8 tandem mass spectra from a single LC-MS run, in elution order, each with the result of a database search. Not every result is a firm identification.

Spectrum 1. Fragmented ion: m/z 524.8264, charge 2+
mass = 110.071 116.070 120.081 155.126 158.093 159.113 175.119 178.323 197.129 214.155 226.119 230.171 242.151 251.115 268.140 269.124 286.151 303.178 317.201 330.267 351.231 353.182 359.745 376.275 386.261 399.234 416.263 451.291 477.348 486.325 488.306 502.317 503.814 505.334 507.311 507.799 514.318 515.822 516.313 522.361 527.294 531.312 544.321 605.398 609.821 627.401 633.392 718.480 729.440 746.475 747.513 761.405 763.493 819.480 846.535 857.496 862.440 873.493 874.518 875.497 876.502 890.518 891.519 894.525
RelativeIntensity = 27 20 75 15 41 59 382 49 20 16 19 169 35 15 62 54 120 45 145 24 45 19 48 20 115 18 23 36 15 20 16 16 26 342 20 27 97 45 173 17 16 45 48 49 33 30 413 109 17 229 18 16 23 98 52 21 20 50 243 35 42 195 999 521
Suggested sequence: no reliable match
Measured neutral mass: 1047.638 Da

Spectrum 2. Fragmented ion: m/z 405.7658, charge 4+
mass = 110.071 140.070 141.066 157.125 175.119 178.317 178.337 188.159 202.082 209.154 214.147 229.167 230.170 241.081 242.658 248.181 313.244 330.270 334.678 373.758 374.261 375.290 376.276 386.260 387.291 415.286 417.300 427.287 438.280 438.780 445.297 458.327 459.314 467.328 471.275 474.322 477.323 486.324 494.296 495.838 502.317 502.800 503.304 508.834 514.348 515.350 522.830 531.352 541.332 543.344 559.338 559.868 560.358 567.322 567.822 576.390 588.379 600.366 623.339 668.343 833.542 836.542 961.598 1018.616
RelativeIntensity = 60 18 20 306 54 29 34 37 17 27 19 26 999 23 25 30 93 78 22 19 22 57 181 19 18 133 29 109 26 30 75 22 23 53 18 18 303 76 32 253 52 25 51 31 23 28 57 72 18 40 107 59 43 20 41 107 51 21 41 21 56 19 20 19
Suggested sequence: K[TMT6plex]SGGAGK[TMT6plex]VTK[TMT6plex]
How sure: 98%
Monoisotopic mass: 1619.0339 Da | Organism: Homo sapiens | Measured neutral mass: 1619.034 Da
Annotation: internal-SGG (202.082), b2-H2O 2+ (214.147), cleaved tag (230.170), b3-H2O 2+ (242.658), a1 (330.270), y1 (376.276), a2 (417.300), b2-H2O (427.287), b2 (445.297), y4-H2O 2+ (458.327), y2-H2O (459.314), y4 2+ (467.328), a3 (474.322), y2 (477.323), internal-AGK[TMT6plex] (486.324), y5 2+ (495.838), b3 (502.317), b7 2+ (522.830), y6 2+ (531.352), b4-H2O (541.332), internal-GAGK[TMT6plex] (543.344), b4 (559.338), y7 2+ (559.868), y3 (576.390), y8 2+ (588.379)

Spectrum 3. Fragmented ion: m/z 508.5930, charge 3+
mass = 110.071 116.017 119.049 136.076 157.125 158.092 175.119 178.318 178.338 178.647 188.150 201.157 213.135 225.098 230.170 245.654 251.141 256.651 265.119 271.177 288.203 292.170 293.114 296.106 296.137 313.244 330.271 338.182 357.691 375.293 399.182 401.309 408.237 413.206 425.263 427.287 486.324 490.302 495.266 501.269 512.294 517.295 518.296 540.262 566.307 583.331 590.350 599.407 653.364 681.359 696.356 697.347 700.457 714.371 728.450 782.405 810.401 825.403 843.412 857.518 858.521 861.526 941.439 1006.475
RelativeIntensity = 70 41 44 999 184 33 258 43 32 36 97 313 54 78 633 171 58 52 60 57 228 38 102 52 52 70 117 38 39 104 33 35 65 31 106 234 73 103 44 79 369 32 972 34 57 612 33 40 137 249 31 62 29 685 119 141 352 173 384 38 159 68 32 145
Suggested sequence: K[TMT6plex]C[Carbamidomethyl]YEMASHLR
How sure: 95%
Monoisotopic mass: 1522.7587 Da | Organism: Homo sapiens | Measured neutral mass: 1522.757 Da
Annotation: immonium H (110.071), immonium Y (136.076), y1-NH3 (158.092), y1 (175.119), y3 2+ (213.135), internal-SH (225.098), cleaved tag (230.170), b2-NH3 2+ (251.141), y4 2+ (256.651), internal-YE-CO (265.119), y2-NH3 (271.177), y2 (288.203), y5 2+ (292.170), internal-YE (293.114), internal-ASH (296.137), a1 (330.271), internal-SHL (338.182), y6 2+ (357.691), y3-NH3 (408.237), y7-H2O 2+ (413.206), y3 (425.263), a2 (490.302), y4-NH3 (495.266), b2-NH3 (501.269), y4 (512.294), b2 (518.296), y5-NH3 (566.307), y5 (583.331), a3 (653.364), b3 (681.359), y6-H2O (696.356), y6-NH3 (697.347), y6 (714.371), a4 (782.405), b4 (810.401), y7-H2O (825.403), y7 (843.412), b5 (941.439), y8 (1006.475)

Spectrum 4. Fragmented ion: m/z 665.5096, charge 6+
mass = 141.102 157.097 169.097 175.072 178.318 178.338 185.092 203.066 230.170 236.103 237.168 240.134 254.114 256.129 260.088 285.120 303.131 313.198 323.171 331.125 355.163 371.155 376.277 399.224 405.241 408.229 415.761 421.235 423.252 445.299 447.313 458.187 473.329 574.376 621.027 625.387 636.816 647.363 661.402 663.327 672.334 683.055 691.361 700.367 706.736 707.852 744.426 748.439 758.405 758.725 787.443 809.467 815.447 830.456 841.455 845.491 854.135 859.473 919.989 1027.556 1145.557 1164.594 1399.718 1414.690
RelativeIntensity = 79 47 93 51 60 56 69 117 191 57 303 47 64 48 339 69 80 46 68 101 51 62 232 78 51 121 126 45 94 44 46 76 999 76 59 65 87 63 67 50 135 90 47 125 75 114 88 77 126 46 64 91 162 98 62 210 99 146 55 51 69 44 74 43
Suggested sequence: SDGAPASDSK[TMT6plex]PGSSEAAPSSK[TMT6plex]ETPAATEAPSSTPK[TMT6plex]
How sure: 90%
Monoisotopic mass: 3987.0165 Da | Organism: Homo sapiens | Measured neutral mass: 3987.014 Da
Annotation: internal-AP-CO (141.102), internal-PS-CO (157.097), internal-AP (169.097), a2 (175.072), internal-PS (185.092), b2 (203.066), cleaved tag (230.170), y2 2+ (237.168), internal-APA (240.134), internal-PAS (256.129), b3 (260.088), a4 (303.131), b4 (331.125), internal-PASD (371.155), y1 (376.277), y6 2+ (423.252), internal-SK[TMT6plex] (445.299), internal-PASDS (458.187), y2 (473.329), y3 (574.376), y4 (661.402), y5 (748.439), internal-PASDSK[TMT6plex] (815.447), y6 (845.491), internal-PSSK[TMT6plex]ET (859.473), y8-H2O (1027.556), b10 (1145.557)

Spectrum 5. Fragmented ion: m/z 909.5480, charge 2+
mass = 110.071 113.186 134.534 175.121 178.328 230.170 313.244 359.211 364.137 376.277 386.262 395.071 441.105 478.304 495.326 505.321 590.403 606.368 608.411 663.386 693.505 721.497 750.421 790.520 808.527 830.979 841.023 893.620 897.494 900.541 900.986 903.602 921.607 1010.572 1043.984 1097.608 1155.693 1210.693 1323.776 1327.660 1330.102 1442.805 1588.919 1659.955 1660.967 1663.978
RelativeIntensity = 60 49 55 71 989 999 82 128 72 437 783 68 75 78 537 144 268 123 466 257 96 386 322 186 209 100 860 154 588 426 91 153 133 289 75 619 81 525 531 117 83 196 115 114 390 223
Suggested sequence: HK[TMT6plex]IISIFSGTEK[TMT6plex]
How sure: 99%
Monoisotopic mass: 1817.0817 Da | Organism: Homo sapiens | Measured neutral mass: 1817.081 Da
Annotation: immonium H (110.071), cleaved tag (230.170), y1 (376.277), b2-NH3 (478.304), b2 (495.326), y2 (505.321), b3-H2O (590.403), y3 (606.368), b3 (608.411), y4 (663.386), b4 (721.497), y5 (750.421), b5-H2O (790.520), b5 (808.527), y11 2+ (841.023), a6 (893.620), y6 (897.494), prec-H2O 2+ (900.541), b6-H2O (903.602), b6 (921.607), y7 (1010.572), y8 (1097.608), y9 (1210.693), y10 (1323.776)

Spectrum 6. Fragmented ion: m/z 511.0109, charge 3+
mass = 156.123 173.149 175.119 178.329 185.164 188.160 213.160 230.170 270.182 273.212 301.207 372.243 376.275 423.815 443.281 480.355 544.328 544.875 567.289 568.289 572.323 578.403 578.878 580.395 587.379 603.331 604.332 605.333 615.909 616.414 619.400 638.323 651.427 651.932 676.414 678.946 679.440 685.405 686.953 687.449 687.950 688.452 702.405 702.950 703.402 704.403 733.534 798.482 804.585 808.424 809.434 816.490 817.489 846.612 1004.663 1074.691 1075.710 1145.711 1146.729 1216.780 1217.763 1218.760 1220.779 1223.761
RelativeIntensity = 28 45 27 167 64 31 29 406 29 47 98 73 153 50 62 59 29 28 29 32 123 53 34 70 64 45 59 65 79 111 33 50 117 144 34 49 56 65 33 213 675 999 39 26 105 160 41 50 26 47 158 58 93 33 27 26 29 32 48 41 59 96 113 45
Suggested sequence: [TMT6plex]-AAAELLK[TMT6plex]K[TMT6plex]
How sure: 99%
Monoisotopic mass: 1530.0113 Da | Organism: Homo sapiens | Measured neutral mass: 1530.011 Da
Annotation: cleaved tag (230.170), a1 (273.212), b1 (301.207), b2 (372.243), y1 (376.275), y3 2+ (423.815), b3 (443.281), y4 2+ (480.355), a4 (544.328), y5 2+ (544.875), b4 (572.323), y6 2+ (580.395), y7 2+ (615.909), y7 2+ iso1 (616.414), b5 (685.405), y2 (733.534), b6 (798.482), y3 (846.612)

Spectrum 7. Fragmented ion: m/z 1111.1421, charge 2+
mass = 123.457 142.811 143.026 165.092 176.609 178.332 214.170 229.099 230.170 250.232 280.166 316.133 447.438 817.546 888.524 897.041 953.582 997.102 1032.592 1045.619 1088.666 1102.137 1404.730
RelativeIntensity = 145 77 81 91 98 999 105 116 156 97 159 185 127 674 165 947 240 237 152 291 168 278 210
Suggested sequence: MPSLPSYK[TMT6plex]VGDK[TMT6plex]IATR
How sure: 90%
Monoisotopic mass: 2220.2706 Da | Organism: Homo sapiens | Measured neutral mass: 2220.270 Da
Annotation: b2 (229.099), cleaved tag (230.170), b3 (316.133), y5 (817.546), y12-NH3 2+ (888.524), y12 2+ (897.041), y13 2+ (953.582), y14 2+ (997.102), y15 2+ (1045.619), y8 (1088.666), prec-H2O 2+ (1102.137), b11 (1404.730)

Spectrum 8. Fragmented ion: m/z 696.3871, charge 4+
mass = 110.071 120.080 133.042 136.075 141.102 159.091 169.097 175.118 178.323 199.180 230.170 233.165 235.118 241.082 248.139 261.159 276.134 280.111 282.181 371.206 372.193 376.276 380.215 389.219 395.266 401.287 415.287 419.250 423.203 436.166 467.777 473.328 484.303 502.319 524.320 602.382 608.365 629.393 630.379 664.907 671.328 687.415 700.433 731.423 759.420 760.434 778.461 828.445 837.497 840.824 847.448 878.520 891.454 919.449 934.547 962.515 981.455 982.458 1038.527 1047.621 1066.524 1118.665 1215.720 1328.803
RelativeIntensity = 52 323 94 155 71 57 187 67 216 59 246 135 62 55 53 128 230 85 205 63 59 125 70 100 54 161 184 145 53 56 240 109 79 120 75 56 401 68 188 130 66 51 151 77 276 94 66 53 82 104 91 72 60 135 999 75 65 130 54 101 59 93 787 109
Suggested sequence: K[TMT6plex]GSQEC[Carbamidomethyl]FQFILPALPHAIDLLR
How sure: 99%
Monoisotopic mass: 2781.5203 Da | Organism: Homo sapiens | Measured neutral mass: 2781.519 Da
Annotation: immonium H (110.071), immonium F (120.080), immonium C(cam) (133.042), internal-PA-CO (141.102), internal-PA (169.097), y1 (175.118), cleaved tag (230.170), internal-FI-CO (233.165), internal-PH (235.118), internal-FQ-CO (248.139), internal-FI (261.159), internal-FQ (276.134), internal-LPA (282.181), b5-H2O 2+ (371.206), b5 2+ (380.215), internal-QFI (389.219), internal-ILPA (395.266), y3 (401.287), b2 (415.287), y7 2+ (419.250), internal-FQF (423.203), internal-C[Carbamidomethyl]FQ (436.166), y8 2+ (467.777), b3-H2O (484.303), b3 (502.319), y9 2+ (524.320), a4 (602.382), y11 2+ (608.365), y5 (629.393), b4 (630.379), y12 2+ (664.907), b9 2+ (671.328), y6 (700.433), a5 (731.423), b5 (759.420), y7 (837.497), a6 (891.454), b6 (919.449), y8 (934.547), a7 (1038.527), y9 (1047.621), b7 (1066.524), y10 (1118.665), y11 (1215.720), y12 (1328.803)

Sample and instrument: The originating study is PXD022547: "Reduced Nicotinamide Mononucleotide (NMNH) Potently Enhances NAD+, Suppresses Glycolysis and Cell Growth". Sample source (organism): Homo sapiens. Sample conditions: material: cultured cells. The digest was prepared with trypsin. Tandem mass spectra were obtained on Orbitrap Fusion Lumos by means of HCD fragmentation.